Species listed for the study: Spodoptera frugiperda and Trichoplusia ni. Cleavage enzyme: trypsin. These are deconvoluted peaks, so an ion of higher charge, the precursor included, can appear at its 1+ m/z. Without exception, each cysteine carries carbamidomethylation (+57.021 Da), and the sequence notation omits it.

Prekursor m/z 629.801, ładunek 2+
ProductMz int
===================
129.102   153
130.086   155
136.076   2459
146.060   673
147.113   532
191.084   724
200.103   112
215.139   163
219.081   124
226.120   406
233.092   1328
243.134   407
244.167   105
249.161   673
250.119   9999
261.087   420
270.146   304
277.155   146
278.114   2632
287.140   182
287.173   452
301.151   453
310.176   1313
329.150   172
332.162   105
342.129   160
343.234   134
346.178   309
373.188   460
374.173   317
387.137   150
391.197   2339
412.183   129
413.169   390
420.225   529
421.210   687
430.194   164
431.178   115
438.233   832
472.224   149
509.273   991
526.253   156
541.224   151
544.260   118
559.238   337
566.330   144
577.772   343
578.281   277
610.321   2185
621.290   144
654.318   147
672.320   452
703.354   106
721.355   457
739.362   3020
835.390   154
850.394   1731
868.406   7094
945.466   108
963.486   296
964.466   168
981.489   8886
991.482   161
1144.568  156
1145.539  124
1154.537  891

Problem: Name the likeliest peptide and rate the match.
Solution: NYLEETAQYK (high)

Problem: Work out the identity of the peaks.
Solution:
- 129.102: y1-H2O
- 130.086: y1-NH3
- 136.076: imm. Y
- 147.113: y1
- 200.103: AQ internal
- 215.139: LE-CO internal
- 243.134: LE internal
- 249.161: YL-CO internal
- 250.119: a2
- 261.087: b2-NH3
- 277.155: YL internal
- 278.114: b2
- 301.151: TAQ internal
- 310.176: y2
- 373.188: b3-H2O
- 374.173: b3-NH3
- 391.197: b3
- 420.225: y3-H2O
- 421.210: y3-NH3
- 430.194: ETAQ internal
- 431.178: EETA internal
- 438.233: y3
- 509.273: y4
- 610.321: y5
- 621.290: p-NH3++
- 721.355: y6-H2O
- 739.362: y6
- 850.394: y7-H2O
- 868.406: y7
- 963.486: y8-H2O
- 964.466: y8-NH3
- 981.489: y8
- 1144.568: y9

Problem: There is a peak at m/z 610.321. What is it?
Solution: m/z 610.321 is labelled y5, which refers to the last 5 residues (TAQYK), charge 1+.

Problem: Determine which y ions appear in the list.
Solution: y1, y2, y3, y4, y5, y6, y7, y8 and y9.